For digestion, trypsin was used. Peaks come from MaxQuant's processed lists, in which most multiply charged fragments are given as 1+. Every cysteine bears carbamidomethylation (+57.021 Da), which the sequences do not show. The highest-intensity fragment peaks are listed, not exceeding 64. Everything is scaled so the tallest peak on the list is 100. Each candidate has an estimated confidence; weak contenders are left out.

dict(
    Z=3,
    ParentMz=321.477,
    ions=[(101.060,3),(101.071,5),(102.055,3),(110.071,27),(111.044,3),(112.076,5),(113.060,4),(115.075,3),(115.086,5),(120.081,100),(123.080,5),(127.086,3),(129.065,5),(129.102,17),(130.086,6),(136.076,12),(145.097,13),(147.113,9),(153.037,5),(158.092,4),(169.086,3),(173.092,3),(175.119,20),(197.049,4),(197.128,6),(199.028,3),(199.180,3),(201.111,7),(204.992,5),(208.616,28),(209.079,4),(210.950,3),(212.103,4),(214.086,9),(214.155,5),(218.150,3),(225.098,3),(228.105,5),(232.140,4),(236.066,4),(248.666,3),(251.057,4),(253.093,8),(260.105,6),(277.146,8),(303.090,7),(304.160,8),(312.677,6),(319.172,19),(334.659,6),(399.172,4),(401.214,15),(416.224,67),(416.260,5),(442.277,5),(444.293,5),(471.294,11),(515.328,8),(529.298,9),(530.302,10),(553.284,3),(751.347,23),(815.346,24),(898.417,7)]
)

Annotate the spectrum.
| m/z | ion |
|---|---|
| 175.119 | y1 +R |
| 232.140 | y2 +G |
| 319.172 | y3 +S |
| 416.224 | y4 +P |
| 208.616 | y4++ |
| 553.284 | y5 +H |
| 277.146 | y5++ |
| 334.659 | y6++ +D |
| 815.346 | y7 +M[+15.9949] |
| 158.092 | y1-NH3 |
| 751.347 | y7-CH4SO |
| 399.172 | y7-H2O++ |
| 225.098 | internal-DH-CO |
| 253.093 | internal-DH |
| 110.071 | imm(H) |
| 120.081 | imm(F) |

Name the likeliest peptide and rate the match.
FM[+15.9949]DHPSGR - 99%

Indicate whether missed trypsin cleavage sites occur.
Zero missed sites.

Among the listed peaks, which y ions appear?
y1, y2, y3, y4, y5, y6 and y7.